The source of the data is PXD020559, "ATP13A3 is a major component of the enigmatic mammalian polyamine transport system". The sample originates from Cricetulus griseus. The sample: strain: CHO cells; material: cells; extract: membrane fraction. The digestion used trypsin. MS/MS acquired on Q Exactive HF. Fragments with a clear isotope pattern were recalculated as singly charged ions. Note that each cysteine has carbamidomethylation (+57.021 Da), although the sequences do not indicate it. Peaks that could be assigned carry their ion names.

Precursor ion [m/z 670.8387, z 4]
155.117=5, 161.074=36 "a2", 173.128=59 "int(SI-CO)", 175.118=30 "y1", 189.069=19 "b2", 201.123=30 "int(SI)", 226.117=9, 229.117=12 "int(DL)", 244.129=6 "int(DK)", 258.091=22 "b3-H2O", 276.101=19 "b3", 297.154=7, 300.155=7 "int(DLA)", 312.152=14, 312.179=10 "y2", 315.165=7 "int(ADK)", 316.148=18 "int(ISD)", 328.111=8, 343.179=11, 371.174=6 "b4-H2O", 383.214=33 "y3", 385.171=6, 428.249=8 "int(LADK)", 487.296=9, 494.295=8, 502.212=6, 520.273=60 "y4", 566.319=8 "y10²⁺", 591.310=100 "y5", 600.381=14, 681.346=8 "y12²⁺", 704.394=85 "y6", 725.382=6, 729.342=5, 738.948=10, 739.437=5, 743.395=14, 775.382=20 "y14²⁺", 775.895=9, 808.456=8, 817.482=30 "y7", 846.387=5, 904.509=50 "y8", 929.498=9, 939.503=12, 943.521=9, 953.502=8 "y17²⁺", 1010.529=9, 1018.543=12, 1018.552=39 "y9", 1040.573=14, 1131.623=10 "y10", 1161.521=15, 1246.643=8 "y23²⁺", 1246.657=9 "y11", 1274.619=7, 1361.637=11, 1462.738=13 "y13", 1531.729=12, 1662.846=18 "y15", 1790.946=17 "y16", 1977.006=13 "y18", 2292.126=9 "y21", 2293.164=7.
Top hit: GMSISDLADKLSTDDLNSLIAHAHR
Est. probability: 99%
Mods: none; Chemical formula: C112H186N34O40S; Monoisotopic mass: 2679.3286 Da; Precursor error: -1.1 ppm; Share of listed intensity explained: 75%; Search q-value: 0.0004; Species: Cricetulus griseus; Neutral mass: 2679.326 Da; Residues whose order the peaks leave open: G1-M2, S5-L7